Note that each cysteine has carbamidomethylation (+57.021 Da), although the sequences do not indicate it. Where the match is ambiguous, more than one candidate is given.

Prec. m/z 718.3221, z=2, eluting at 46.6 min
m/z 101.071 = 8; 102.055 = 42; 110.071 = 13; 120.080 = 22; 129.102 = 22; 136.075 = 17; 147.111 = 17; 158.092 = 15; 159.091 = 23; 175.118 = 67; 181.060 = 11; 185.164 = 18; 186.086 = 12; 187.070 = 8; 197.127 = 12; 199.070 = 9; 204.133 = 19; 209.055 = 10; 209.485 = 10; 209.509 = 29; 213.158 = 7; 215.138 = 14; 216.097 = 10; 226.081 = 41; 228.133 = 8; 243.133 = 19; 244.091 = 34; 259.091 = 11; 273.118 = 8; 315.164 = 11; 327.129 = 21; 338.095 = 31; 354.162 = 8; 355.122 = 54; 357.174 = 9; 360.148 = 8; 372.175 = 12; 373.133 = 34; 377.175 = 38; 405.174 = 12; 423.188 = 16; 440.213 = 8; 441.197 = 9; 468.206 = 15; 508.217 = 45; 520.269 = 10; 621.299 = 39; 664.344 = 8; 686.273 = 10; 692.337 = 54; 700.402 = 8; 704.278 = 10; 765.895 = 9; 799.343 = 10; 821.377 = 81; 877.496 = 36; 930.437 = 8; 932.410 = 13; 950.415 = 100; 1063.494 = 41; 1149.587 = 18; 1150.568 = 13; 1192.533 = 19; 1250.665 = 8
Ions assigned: {"102.055": "a1", "158.092": "y1-NH3", "175.118": "y1", "215.138": "internal-EL-CO", "216.097": "a2", "226.081": "b2-H2O", "243.133": "internal-EL", "244.091": "b2", "259.091": "internal-EE", "273.118": "y2-NH3", "354.162": "internal-ELE-H2O", "355.122": "b3-H2O", "357.174": "internal-NEL", "360.148": "y3-NH3", "372.175": "internal-ELE", "373.133": "b3", "377.175": "y3", "468.206": "b4-H2O", "508.217": "y4", "621.299": "y5", "692.337": "y6", "821.377": "y7", "932.410": "y8-H2O", "950.415": "y8", "1063.494": "y9", "1192.533": "y10"}
Proposed peptide: ENELEEALMSDR 99%
Calculated monoisotopic mass: 1434.6297 Da; Bond coverage: 9 of 11; Order not shown by the fragments: E1-N2, S10-D11

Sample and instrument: Digestion enzyme: trypsin. Spectra were acquired on Q Exactive HF-X.